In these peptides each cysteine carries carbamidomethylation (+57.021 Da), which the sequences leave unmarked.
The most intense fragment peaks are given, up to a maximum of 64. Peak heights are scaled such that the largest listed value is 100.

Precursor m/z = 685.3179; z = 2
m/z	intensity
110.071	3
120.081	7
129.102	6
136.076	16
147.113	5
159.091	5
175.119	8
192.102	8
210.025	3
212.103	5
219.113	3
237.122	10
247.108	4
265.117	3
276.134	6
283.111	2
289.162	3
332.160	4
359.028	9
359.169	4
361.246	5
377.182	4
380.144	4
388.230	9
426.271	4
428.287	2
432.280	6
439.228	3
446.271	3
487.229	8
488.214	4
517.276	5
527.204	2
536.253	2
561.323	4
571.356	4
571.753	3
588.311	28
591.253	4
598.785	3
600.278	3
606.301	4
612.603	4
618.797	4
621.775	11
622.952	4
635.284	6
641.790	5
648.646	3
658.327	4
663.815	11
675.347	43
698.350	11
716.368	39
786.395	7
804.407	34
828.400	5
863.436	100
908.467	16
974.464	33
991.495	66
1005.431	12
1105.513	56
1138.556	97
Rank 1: YTDWENEATLK
Estimated confidence: secure, 99%
Mods: none | Calculated monoisotopic mass: 1368.6198 Da | Mass error: +1.1 ppm | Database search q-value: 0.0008 | From protein: Nucleotidyl transferase domain-containing protein (PPAR00522_LOCUS9898, A0A7S0UW06) | Location: 189-199 | Residues whose order the peaks leave open: Y1-T2, E5-N6, T9-L10
Peak labels:
ion	m/z
y1-H2O	129.102
Y immonium	136.076
y1	147.113
W immonium	159.091
a2	237.122
b2-H2O	247.108
b2	265.117
y3	361.246
b3	380.144
y4	432.280
y8-NH3++	487.229
y5	561.323
y7-H2O	786.395
y7	804.407
y9	1105.513

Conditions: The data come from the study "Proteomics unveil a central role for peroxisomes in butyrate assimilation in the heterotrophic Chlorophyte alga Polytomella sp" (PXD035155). The material is from Polytomella sp. SAG 198.80. Sample conditions: strain: SAG 198.80; material: cells; medium: HBP medium with butyrate (1 gC/L); time: exponential growth phase. Digestion was done with trypsin. The experiment used Q Exactive HF as its mass spectrometer.